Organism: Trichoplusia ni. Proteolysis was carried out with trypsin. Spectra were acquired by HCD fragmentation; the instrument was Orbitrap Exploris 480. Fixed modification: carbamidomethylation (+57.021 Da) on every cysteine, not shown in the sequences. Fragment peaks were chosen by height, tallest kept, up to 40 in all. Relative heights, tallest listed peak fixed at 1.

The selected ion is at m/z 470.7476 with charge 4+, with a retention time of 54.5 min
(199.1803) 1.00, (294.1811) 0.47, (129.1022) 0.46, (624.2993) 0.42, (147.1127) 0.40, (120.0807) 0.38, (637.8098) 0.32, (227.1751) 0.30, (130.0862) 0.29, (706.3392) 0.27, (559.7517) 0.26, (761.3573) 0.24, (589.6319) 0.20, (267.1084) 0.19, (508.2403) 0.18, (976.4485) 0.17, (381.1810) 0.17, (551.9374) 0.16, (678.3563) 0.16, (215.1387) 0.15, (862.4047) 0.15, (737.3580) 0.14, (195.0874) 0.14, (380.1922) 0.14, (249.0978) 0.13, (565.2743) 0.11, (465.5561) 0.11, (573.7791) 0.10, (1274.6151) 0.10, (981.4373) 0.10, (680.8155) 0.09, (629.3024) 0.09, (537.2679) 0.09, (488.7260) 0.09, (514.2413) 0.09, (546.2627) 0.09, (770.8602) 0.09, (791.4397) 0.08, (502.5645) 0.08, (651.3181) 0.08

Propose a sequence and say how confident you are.
ILLEHGAGINTHSNEFK [confident, 99%]

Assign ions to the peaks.
y1: 147.1127
y2: 294.1811
y4: 537.2679
y5: 624.2993
y6: 761.3573
y6^2: 381.1810
y7: 862.4047
y8: 976.4485
y8^2: 488.7260
y10^2: 573.7791
y12: 1274.6151
y12^2: 637.8098
y13^2: 706.3392
y14^2: 770.8602
y14^3: 514.2413
y15^3: 551.9374
y16^3: 589.6319
b2: 227.1751
b8: 791.4397
y1-18: 129.1022
y1-17: 130.0862
y12-17^2: 629.3024
a2: 199.1803
HG internal: 195.0874
EH-18 internal: 249.0978
EH internal: 267.1084
LEH internal: 380.1922
imm. F: 120.0807

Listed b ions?
b2 and b8.

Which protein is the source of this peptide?
Ankyrin repeat domain-containing protein 17 isoform X1 (LOC113496677, A0A7E5VUF2), residues 347 to 363.

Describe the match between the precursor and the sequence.
Computed m/z 470.7470, giving +1.3 ppm error.